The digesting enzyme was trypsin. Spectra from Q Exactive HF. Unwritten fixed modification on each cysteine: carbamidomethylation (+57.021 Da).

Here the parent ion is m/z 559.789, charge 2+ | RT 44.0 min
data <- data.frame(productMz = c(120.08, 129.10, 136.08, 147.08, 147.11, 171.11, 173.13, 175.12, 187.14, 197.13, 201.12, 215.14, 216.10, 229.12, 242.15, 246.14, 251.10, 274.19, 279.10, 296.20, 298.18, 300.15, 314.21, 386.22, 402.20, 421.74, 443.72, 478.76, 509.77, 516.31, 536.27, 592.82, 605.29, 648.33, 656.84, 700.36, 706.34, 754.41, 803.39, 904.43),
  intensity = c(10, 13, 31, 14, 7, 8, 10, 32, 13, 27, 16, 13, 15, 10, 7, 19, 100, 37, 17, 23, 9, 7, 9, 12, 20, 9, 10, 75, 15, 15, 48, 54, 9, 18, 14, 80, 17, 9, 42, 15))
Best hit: LTTPTTDDVR
Assignment confidence: very high, 99%
PTMs: none | Elemental formula: C46H79N13O19 | Share of listed intensity explained: 28% | Cleavages seen: 6 of 9 | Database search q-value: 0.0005 | Neutral mass: 1117.563 Da
Annotated peaks: 175.12 y1+, 187.14 a2+, 197.13 b2-H2O+, 215.14 b2+, 274.19 y2+, 298.18 b3-H2O+, 300.15 internal-TTP, 402.20 y7++, 443.72 y8-H2O++, 605.29 y5+, 706.34 y6+, 803.39 y7+, 904.43 y8+